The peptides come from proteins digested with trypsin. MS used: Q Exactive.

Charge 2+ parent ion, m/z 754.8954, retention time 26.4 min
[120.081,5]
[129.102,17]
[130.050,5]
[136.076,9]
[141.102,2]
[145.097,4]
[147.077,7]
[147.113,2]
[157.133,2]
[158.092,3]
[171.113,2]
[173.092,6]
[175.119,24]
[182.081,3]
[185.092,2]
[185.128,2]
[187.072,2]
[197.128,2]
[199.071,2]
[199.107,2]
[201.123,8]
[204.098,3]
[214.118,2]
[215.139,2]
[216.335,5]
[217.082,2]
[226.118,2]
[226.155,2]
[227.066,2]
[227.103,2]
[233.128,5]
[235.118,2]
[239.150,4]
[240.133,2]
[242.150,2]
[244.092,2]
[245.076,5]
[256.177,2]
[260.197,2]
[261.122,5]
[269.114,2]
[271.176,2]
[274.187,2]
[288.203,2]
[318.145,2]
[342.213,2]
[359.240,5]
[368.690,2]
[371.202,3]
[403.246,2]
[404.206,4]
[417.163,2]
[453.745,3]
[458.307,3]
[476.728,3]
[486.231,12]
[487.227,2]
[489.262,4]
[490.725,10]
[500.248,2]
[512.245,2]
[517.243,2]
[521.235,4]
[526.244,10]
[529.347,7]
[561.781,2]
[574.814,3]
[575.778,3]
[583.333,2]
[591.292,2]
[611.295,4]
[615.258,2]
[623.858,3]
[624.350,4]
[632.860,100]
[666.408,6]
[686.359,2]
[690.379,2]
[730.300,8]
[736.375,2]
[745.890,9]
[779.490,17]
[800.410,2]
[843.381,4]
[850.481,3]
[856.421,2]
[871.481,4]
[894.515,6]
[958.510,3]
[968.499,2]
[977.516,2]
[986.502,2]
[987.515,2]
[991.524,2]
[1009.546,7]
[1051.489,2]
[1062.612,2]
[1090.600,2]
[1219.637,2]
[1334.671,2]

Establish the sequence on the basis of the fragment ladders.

The precursor at m/z 754.8954, charge 2+, has a neutral mass of 1507.776 Da.

y ions in order from the C-terminus, measured from water plus a proton (19.018):
y1 175.119: +156.101 = R
y2 288.203: +113.084 = L/I
y3 359.240: +71.037 = A
y4 458.307: +99.067 = V
y5 529.347: +71.040 = A
y6 666.408: +137.061 = H
y7 779.490: +113.082 = L/I
y8 894.515: +115.025 = D
y9 1009.546: +115.031 = D
Subtract the last y ion from the whole peptide (MH+): 499.24 = unidentified residues

b series, read from the N-terminus, starting from a proton (1.007):
b2 245.076: +244.069 = tentatively D + E, or M(+15.99) + P, order unknown
b4 500.248: +255.172 = tentatively R + V, order unknown
b6 730.300: +230.052 = possibly D + D
b7 843.381: +113.081 = L/I
b9 1051.489: +208.108 = tentatively A + H, order unknown
b 1334.671: +283.182 = unidentified residues
From: last b ion; to: whole peptide (MH+ - H2O); difference: 156.10 = R

These steps get as far as [244.069 Da][255.172 Da]DDLHAVALR, leaving the gaps open. L stands for leucine or isoleucine, which have the same mass.

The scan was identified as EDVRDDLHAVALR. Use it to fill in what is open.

- ED: calculated 244.070, observed 244.069
- VR: calculated 255.170, observed 255.172
Total: 1507.774 Da calculated, 1507.776 Da from the precursor.

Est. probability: 99%
Ions assigned: 632.860 (y11++) | 175.119 (y1) | 779.490 (y7) | 486.231 (int(DVRD)) | 526.244 (b9++) | 490.725 (b8++) | 745.890 (precursor-H2O++) | 730.300 (b6) | 1009.546 (y9) | 529.347 (y5) | 666.408 (y6) | 894.515 (y8) | 245.076 (b2) | 359.240 (y3) | 624.350 (y11-NH3++) | 843.381 (b7) | 611.295 (b11++) | 458.307 (y4) | 371.202 (int(DVR)) | 623.858 (y11-H2O++) | 575.778 (b10++) | 574.814 (y10-NH3++) | 158.092 (y1-NH3) | 690.379 (y12++) | 342.213 (y3-NH3) | 227.066 (b2-H2O) | 271.176 (y2-NH3) | 157.133 (int(AL-CO)) | 288.203 (y2) | 1051.489 (b9) | 171.113 (int(AV)) | 500.248 (b4) | 991.524 (y9-H2O) | 242.150 (int(AVA)) | 256.177 (int(VR)) | 217.082 (a2) | 1334.671 (b12) | 517.243 (b9-H2O++) | 185.128 (int(AL))